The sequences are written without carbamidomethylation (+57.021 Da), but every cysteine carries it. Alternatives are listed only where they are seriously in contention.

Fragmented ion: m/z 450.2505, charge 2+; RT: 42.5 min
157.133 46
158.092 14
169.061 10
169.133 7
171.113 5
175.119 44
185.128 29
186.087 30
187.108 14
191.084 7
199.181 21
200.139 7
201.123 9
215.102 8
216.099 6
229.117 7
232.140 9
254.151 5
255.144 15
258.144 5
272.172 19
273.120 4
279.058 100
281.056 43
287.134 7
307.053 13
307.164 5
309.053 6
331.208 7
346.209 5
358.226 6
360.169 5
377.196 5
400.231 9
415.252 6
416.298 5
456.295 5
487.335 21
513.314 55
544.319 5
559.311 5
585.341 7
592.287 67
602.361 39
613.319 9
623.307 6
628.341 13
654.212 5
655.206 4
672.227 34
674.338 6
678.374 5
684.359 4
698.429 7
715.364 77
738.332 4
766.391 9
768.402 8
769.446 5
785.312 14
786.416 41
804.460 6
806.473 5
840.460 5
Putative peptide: LASDIQPR (99%)
Modified residues: none
Molecular formula: C38H66N12O13
Calculated mass: 898.4872 Da
Precursor error: -0.9 ppm
Bonds covered: 6 of 7
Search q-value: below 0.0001
Source protein: PAN domain protein (SPO0133, Q5LWT4)
Species: Ruegeria pomeroyi
Neutral mass: 898.486 Da
Order not shown by the fragments: S3-D4
What each peak is:
157.133 46 a2
158.092 14 y1-17
169.061 10 ?
169.133 7 ?
171.113 5 ?
175.119 44 y1
185.128 29 b2
186.087 30 ?
187.108 14 ?
191.084 7 ?
199.181 21 ?
200.139 7 ?
201.123 9 ?
215.102 8 ?
216.099 6 ?
229.117 7 ?
232.140 9 ?
254.151 5 b3-18
255.144 15 y2-17
258.144 5 ?
272.172 19 y2
273.120 4 ?
279.058 100 ?
281.056 43 ?
287.134 7 ?
307.053 13 ?
307.164 5 ?
309.053 6 ?
331.208 7 ?
346.209 5 ?
358.226 6 ?
360.169 5 ?
377.196 5 ?
400.231 9 y3
415.252 6 ?
416.298 5 ?
456.295 5 ?
487.335 21 ?
513.314 55 y4
544.319 5 ?
559.311 5 ?
585.341 7 ?
592.287 67 ?
602.361 39 ?
613.319 9 ?
623.307 6 ?
628.341 13 ?
654.212 5 ?
655.206 4 ?
672.227 34 ?
674.338 6 ?
678.374 5 ?
684.359 4 ?
698.429 7 ?
715.364 77 ?
738.332 4 ?
766.391 9 ?
768.402 8 y7-18
769.446 5 ?
785.312 14 ?
786.416 41 y7
804.460 6 ?
806.473 5 ?
840.460 5 ?

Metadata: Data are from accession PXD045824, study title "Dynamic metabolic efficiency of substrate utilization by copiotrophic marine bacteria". The study covers Alteromonas macleodii and Ruegeria pomeroyi DSS-3. Sample conditions: strain: DSS-3; material: cells; medium: acetate. Enzyme used for proteolysis: trypsin. Recorded on Orbitrap Fusion.